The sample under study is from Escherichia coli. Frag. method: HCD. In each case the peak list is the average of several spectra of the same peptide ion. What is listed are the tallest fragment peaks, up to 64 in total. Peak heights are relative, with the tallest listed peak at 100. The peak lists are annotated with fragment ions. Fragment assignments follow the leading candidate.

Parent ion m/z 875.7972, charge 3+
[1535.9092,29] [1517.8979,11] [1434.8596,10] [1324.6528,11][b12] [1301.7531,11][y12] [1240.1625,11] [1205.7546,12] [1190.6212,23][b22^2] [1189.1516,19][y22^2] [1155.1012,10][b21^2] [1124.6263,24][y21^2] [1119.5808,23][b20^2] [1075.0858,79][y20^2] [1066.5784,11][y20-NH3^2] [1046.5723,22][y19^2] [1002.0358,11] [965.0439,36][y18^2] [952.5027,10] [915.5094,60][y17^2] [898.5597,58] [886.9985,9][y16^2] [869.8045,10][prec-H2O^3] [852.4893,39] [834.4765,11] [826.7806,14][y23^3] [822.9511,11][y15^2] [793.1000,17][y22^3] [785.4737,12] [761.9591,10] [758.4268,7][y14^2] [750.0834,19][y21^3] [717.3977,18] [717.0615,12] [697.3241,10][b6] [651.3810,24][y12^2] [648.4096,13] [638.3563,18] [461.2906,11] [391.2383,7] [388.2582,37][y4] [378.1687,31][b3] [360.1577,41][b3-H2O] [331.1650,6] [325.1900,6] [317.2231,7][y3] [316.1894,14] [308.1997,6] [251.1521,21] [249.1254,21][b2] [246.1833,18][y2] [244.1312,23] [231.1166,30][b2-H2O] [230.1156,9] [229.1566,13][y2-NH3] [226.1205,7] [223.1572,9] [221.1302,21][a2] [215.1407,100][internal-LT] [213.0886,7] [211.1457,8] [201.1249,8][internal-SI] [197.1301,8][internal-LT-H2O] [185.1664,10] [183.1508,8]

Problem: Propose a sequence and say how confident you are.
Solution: FTEVGYVGKEVDSIIRDLTDAAVK
Match confidence: very high